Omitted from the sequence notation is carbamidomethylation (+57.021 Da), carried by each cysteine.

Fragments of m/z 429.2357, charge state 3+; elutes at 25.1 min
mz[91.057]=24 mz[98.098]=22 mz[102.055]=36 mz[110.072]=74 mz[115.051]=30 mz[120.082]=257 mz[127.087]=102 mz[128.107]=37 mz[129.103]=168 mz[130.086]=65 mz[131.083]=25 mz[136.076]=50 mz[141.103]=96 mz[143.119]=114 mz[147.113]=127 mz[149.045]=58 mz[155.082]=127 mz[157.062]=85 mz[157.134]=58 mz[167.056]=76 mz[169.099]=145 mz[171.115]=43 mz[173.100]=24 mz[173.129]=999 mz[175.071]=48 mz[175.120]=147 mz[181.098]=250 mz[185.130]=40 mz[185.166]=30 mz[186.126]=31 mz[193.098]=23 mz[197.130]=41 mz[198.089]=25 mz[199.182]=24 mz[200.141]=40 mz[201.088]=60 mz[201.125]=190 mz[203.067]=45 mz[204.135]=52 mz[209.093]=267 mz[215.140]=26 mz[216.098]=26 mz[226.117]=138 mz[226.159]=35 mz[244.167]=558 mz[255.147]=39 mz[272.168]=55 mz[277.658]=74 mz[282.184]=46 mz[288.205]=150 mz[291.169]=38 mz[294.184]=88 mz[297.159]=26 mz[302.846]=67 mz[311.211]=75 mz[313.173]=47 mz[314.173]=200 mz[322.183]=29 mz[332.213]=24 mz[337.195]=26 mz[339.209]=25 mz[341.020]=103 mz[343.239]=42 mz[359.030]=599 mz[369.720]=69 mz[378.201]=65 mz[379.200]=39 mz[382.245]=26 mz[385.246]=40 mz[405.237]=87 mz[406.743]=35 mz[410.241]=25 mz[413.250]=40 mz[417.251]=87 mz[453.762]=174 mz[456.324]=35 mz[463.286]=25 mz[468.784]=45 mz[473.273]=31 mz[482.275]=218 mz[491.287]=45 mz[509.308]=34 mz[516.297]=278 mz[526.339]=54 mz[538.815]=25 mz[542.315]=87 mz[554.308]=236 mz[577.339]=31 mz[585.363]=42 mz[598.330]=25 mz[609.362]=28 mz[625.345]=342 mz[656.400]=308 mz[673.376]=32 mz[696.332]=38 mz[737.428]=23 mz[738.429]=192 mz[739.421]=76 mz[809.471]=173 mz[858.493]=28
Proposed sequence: SDFGK(+14.02)FVLSSGK
P(correct): 40%
Close rivals: another sequence or form (60%)
Peak labels:
147.113 y1
204.135 y2
291.169 y3
378.201 y4
491.287 y5
737.428 y7
468.784 y9^2
542.315 y10^2
203.067 b2
696.332 b6
129.103 y1-18
130.086 y1-17
186.126 y2-18
473.273 y5-18
175.071 a2
120.082 imm(F)

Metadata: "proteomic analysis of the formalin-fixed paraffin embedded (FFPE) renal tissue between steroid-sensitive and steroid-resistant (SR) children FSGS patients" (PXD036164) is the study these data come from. Sample origin: Homo sapiens. Sample details: material: kidney biopsy, formalin-fixed paraffin-embedded; clinical group: focal segmental glomerulosclerosis (children). The digesting enzyme was trypsin. Data were collected with HCD fragmentation on Q Exactive HF.